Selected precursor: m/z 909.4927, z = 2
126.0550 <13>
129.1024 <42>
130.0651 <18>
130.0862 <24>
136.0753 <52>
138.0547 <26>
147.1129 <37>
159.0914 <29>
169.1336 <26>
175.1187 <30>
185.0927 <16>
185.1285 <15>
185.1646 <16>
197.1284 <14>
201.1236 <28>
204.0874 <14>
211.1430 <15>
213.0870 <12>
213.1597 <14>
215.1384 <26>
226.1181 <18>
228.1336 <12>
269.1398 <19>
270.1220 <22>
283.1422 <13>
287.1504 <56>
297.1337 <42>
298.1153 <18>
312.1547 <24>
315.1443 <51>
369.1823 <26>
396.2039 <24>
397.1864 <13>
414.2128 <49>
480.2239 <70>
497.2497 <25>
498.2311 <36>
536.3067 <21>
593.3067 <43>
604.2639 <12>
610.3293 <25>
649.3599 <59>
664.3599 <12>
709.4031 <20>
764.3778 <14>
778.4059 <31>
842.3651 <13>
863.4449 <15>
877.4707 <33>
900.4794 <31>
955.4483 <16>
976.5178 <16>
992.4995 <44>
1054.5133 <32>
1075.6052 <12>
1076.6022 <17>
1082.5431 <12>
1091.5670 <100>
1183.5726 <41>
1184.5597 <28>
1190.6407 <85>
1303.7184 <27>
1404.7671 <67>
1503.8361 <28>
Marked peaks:
| m/z | ion |
|---|---|
| 147.1129 | y1 |
| 536.3067 | y4 |
| 664.3599 | y5 |
| 778.4059 | y6 |
| 877.4707 | y7 |
| 992.4995 | y8 |
| 1091.5670 | y9 |
| 1190.6407 | y10 |
| 1303.7184 | y11 |
| 1404.7671 | y12 |
| 1503.8361 | y13 |
| 315.1443 | b2 |
| 414.2128 | b3 |
| 129.1024 | y1-H2O |
| 130.0862 | y1-NH3 |
| 297.1337 | b2-H2O |
| 298.1153 | b2-NH3 |
| 396.2039 | b3-H2O |
| 397.1864 | b3-NH3 |
| 497.2497 | b4-H2O |
| 498.2311 | b4-NH3 |
| 610.3293 | b5-H2O |
| 709.4031 | b6-H2O |
| 287.1504 | a2 |
| 900.4794 | p-H2O++ |
| 185.1646 | internal LV-CO |
| 197.1284 | internal TL-H2O |
| 201.1236 | internal VT |
| 213.1597 | internal LV |
| 215.1384 | internal TL |
| 159.0914 | W immonium |
Top candidate: QWVTLVVDVNQFLEK
P(correct): 0.99
Modifications: none; Mass error: -0.8 ppm; Measured neutral mass: 1816.971 Da; Residues the ladder does not order: Q1-W2, F12-E14

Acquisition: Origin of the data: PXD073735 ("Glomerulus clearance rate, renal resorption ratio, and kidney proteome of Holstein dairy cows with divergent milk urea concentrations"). The sample derives from Bos taurus. Sample details: strain: German Holstein; material: kidney cortex and medulla; medium: total mixed ration, 15% crude protein. Peptides were produced with trypsin as the protease. Instrument for these spectra: Q Exactive HF.